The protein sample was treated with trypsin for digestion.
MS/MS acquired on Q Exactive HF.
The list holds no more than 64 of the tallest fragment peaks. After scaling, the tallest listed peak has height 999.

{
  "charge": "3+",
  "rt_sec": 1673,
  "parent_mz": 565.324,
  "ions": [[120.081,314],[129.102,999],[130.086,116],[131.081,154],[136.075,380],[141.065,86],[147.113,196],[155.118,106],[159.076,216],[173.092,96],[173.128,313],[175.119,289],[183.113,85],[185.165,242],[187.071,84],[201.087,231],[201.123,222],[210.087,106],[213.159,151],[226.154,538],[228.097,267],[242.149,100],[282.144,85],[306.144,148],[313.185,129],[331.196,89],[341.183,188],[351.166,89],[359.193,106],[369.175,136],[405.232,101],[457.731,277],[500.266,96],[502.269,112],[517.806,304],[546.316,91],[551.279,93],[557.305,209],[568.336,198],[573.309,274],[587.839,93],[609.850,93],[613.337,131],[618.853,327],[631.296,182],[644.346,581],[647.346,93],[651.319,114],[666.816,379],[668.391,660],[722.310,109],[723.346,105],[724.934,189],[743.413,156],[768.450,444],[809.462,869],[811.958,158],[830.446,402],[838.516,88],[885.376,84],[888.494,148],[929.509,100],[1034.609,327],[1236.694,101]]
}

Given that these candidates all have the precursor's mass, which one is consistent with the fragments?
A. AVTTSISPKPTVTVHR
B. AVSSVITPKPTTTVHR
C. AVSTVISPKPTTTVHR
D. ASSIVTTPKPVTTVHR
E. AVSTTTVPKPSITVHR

Best fit: D
Count the b and y ions that match: 6 for A, 3 for B, 7 for C, 15 for D and 8 for E.

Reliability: 0.99
Marked peaks:
175.119: y(1)
613.337: y(5)
809.462: y(7)
405.232: y(7)++
1034.609: y(9)
517.806: y(9)++
568.336: y(10)++
1236.694: y(11)
618.853: y(11)++
668.391: y(12)++
724.934: y(13)++
768.450: y(14)++
811.958: y(15)++
159.076: b(2)
359.193: b(4)
609.850: y(11)-H2O++
141.065: b(2)-H2O
228.097: b(3)-H2O
341.183: b(4)-H2O
131.081: a(2)
331.196: a(4)